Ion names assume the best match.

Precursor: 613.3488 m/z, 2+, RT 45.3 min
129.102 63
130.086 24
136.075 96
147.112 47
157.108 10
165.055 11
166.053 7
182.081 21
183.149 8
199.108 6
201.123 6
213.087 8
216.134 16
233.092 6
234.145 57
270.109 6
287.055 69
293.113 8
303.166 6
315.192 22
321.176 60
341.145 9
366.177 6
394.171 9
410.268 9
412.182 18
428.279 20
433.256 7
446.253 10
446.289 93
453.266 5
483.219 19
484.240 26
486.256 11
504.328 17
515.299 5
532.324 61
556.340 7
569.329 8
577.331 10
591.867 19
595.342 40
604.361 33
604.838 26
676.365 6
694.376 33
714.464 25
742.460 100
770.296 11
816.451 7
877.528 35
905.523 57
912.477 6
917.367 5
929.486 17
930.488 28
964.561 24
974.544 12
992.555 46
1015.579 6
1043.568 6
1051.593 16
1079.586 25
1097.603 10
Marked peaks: y1-H2O 129.10, y1-NH3 130.09, imm Y 136.08, y1 147.11, y2-H2O 216.13, y2 234.15, y3-H2O 303.17, b5++ 315.19, y3 321.18, b3 433.26, b7++ 453.27, y4 484.24, a4 504.33, b4-NH3 515.30, b4 532.32, precursor-NH3++ 604.84, y6-H2O 676.37, y6 694.38, a6 714.46, b6 742.46, a7 877.53, b7 905.52, a8 964.56, b8-H2O 974.54, b8 992.56, a9 1051.59, b9 1079.59
Assignment: RLYVPLYSSK (almost certain)
Mods: none | Error: -2.9 ppm | Bonds covered: 7 of 9 | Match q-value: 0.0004 | Protein: E3 ubiquitin-protein ligase UBR5 (UBR5, O95071) | Measured neutral mass: 1224.683 Da | Stretches of unproven order: R1-Y3

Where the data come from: Organism: Homo sapiens. Experimental condition: strain: LP-1; material: cell line MHC class I immunopeptides; extract: sequential acetonitrile elution (mix). Keep in mind that nobody digested this sample with a protease before measuring it. Spectra were acquired by HCD fragmentation; the instrument was Q Exactive.